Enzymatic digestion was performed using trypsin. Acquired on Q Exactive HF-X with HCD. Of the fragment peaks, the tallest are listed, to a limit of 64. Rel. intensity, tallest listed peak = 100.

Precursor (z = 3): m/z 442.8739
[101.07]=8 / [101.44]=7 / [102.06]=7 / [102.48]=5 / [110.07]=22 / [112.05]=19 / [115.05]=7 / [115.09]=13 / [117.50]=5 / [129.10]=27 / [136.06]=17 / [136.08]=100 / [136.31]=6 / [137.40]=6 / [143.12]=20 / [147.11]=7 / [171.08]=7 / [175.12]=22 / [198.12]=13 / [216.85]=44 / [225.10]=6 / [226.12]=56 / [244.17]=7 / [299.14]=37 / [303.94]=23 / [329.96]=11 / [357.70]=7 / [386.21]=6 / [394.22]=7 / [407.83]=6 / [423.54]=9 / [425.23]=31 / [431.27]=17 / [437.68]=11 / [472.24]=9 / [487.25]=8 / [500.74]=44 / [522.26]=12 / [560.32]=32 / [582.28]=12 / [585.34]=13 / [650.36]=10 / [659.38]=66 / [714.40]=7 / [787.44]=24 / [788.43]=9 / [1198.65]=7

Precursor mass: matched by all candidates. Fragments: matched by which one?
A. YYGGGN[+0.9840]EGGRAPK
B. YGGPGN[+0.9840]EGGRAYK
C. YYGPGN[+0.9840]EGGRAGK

A, which is YYGGGN[+0.9840]EGGRAPK. Series b and y, matched ions: 8 for A, 2 for B and 5 for C.

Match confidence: 95%
Explained peaks:
- 147.11: y1+
- 244.17: y2+
- 585.34: y6+
- 714.40: y7+
- 357.70: y7++
- 472.24: y10++
- 500.74: y11++
- 582.28: y12++
- 129.10: y1-H2O+
- 299.14: a2+
- 102.06: imm E
- 136.08: imm Y